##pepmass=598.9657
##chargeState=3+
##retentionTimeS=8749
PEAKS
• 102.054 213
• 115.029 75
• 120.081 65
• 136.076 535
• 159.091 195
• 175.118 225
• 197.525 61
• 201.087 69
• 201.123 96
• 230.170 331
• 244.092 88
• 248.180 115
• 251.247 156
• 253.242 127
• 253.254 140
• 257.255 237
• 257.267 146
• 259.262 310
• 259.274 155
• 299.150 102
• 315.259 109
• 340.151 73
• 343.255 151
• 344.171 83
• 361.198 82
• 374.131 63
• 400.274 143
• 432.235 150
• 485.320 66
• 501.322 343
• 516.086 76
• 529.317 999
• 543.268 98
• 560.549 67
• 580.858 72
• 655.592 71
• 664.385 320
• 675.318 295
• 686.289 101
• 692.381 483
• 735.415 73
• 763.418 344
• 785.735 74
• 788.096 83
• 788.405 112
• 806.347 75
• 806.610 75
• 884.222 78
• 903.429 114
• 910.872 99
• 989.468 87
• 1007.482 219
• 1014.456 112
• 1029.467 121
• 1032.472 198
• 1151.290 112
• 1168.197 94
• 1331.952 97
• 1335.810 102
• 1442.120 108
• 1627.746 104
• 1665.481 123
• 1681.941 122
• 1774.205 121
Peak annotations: 529.317 is b3, 136.076 is immonium Y, 692.381 is b4, 763.418 is b5, 501.322 is a3, 230.170 is intact tag, 664.385 is a4, 675.318 is y5, 175.118 is y1, 1007.482 is b7, 102.054 is immonium E, 1032.472 is y8, 159.091 is immonium W, 343.255 is b1, 432.235 is y3, 400.274 is b2, 903.429 is y7, 788.405 is y6, 1014.456 is y8-H2O, 315.259 is a1, 543.268 is y4-H2O, 244.092 is internal-NE, 989.468 is b7-H2O, 344.171 is y2-NH3, 361.198 is y2, 201.087 is internal-AE
Plausible peptides:
- [+229.1629]-IGEYAEDLNEAWR 0.99
Modifications: a TMT 6/10/11-plex tag on the N-terminus
Theoretical neutral mass: 1793.8787 Da
Mass error: -1.9 ppm
Matched intensity: 60%
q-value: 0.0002
Protein match: VWFD domain-containing protein (MGAL_10B024026, A0A8B6HML0)
Location: 673-685
Species: Mytilus galloprovincialis
Measured neutral mass: 1793.875 Da
Residues the ladder does not order: N9-E10

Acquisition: The material is from Mytilus galloprovincialis. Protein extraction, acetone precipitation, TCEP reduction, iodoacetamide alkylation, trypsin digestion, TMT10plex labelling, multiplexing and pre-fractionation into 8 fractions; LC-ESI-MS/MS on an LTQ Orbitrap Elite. The sample: material: oocytes; multiplexed conditions: seawater control, DMSO 1.5 M, ethylene glycol 1.5 M, each cryoprotectant with flash freezing or monitored slow freezing; fraction: 3. The digest was prepared with trypsin. MS used: LTQ Orbitrap Elite.